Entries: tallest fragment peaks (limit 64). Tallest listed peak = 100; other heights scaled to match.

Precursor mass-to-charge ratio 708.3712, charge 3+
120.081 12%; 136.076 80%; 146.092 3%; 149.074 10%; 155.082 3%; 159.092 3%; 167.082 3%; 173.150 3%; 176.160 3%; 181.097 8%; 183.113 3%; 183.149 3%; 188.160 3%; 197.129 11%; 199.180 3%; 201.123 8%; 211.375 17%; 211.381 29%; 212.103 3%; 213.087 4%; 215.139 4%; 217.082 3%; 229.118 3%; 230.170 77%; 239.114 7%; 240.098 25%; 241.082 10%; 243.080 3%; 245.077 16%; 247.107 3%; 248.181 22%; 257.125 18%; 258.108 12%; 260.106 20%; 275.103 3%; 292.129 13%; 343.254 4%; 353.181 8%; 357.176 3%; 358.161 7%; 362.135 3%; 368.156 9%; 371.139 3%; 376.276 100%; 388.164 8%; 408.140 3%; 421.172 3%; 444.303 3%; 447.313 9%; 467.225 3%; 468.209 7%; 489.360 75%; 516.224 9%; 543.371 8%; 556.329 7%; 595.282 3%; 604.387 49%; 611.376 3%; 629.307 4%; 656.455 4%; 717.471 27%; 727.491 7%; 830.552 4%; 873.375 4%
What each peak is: [(376.276, "y1"), (136.076, "imm Y"), (230.170, "intact tag"), (489.360, "y2"), (604.387, "y3"), (717.471, "y4"), (240.098, "internal QE-H2O"), (260.106, "b2"), (257.125, "internal QQ"), (245.077, "internal DE"), (292.129, "internal YQ"), (258.108, "internal QE"), (516.224, "b4"), (201.123, "internal LD-CO"), (388.164, "b3"), (358.161, "internal LDE"), (629.307, "b5"), (873.375, "b7"), (830.552, "y5"), (408.140, "internal DEY"), (421.172, "internal EYQ"), (243.080, "b2-NH3"), (371.139, "b3-NH3"), (357.176, "internal QLD"), (229.118, "internal LD"), (217.082, "internal DE-CO")]
Proposed peptide: MQQQLDEYQELLDIK[TMT6plex]
Assignment confidence: 99%
Chemical formula: C90[13C]4H152N21[15N]O31S | Mass error: +4.6 ppm | Bonds covered: 10 of 14 | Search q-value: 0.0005 | Protein: Prelamin-A/C (Lmna, P48678) | Measured neutral mass: 2122.092 Da | Order taken from the database: M1-Q2, D6-E7, Y8-E10

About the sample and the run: Sample: Mus musculus. Conditions of this sample: material: liver. Protease: trypsin. Measurements were performed with Q Exactive HF as the instrument.